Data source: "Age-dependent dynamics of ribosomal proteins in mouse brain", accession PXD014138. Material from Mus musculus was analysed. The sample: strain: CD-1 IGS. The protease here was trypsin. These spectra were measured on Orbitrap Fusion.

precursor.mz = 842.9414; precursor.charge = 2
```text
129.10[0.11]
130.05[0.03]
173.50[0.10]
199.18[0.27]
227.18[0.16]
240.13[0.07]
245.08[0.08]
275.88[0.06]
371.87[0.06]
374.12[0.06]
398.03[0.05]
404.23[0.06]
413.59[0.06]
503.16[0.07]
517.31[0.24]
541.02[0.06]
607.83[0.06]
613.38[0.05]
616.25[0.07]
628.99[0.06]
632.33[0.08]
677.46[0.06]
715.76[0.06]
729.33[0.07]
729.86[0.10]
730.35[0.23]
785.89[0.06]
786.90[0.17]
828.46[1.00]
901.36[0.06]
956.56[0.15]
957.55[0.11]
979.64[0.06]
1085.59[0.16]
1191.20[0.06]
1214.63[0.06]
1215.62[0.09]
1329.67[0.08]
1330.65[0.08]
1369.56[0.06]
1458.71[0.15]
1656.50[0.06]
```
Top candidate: IIEDEEKPVDLTAGR [99%]
Mods: none; Chemical formula: C72H121N19O27; Bond coverage: 9 of 14; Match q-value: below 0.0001; Source protein: Protein piccolo (Pclo, Q9QYX7); Measured neutral mass: 1683.868 Da
Identified fragments:
y4: 404.23
y5: 517.31
y6: 632.33
y8: 828.46
y9: 956.56
y10: 1085.59
y11: 1214.63
y11++: 607.83
y12: 1329.67
y13: 1458.71
y13++: 729.86
b2: 227.18
b6: 729.33
a2: 199.18
internal-ED: 245.08
internal-EDEE: 503.16